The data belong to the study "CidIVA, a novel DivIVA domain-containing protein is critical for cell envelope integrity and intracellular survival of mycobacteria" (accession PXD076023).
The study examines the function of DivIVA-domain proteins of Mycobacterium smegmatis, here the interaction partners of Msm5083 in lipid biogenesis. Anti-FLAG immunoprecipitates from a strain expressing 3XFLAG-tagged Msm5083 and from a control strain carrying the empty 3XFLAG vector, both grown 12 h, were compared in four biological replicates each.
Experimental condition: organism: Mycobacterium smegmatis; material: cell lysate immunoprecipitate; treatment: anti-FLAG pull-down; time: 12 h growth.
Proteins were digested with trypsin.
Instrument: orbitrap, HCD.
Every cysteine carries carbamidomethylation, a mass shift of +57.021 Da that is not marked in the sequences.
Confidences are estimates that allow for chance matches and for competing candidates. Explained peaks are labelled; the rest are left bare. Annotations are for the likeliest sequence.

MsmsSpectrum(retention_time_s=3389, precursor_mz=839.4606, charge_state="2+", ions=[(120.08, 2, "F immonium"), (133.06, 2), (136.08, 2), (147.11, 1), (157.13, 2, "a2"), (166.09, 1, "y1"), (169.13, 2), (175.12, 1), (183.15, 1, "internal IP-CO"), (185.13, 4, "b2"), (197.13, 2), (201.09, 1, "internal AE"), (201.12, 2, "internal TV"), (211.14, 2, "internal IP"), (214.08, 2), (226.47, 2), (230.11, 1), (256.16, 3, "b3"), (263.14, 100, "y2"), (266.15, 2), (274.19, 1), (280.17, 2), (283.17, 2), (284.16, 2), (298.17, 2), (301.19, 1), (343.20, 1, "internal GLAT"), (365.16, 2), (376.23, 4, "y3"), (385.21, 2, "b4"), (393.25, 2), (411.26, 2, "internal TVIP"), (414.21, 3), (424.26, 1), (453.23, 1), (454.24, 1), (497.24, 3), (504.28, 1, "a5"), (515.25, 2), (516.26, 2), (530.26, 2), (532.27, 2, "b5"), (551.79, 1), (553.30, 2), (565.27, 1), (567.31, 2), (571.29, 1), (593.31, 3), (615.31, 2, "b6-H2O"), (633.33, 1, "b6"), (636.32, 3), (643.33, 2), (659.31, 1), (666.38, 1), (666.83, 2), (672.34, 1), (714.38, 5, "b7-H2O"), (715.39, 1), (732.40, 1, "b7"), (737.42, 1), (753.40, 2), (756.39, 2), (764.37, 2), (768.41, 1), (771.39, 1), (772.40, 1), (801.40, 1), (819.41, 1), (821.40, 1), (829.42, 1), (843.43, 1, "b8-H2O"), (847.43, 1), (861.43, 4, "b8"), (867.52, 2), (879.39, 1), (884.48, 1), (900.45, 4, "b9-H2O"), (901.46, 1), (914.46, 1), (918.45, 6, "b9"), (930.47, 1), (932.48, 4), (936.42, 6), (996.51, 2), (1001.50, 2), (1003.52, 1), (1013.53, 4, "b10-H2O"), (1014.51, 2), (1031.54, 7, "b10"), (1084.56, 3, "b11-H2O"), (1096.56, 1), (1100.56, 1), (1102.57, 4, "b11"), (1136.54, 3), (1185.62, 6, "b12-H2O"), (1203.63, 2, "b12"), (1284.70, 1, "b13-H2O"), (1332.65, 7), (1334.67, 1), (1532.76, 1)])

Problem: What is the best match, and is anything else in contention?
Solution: ALAEFTVEGLATVIPF
Match confidence: confident

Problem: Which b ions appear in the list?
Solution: b2, b3, b4, b5, b6, b7, b8, b9, b10, b11 and b12.

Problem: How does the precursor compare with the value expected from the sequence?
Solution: The computed m/z is 839.4585; the error is therefore +2.5 ppm.